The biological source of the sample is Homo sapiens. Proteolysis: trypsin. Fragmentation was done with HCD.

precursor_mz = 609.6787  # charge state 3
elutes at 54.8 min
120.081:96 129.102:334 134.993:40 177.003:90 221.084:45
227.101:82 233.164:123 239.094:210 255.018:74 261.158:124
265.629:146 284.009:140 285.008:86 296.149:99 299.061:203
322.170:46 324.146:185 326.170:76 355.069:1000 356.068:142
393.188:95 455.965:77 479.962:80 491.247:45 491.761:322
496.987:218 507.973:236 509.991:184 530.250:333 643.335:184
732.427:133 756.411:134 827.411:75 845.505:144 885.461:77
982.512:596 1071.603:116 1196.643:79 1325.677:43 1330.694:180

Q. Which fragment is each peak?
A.
immonium F 120.081
y4^2 265.629
y5^2 322.170
y3 393.188
FLET internal 491.247
y8^2 491.761
y4 530.250
y5 643.335
b6 732.427
y6 756.411
b7 845.505
y7 885.461
y8 982.512
b9 1071.603
y10 1196.643
y11 1325.677

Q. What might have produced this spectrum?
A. {"KLFLETLPELLHMSR": "secure"}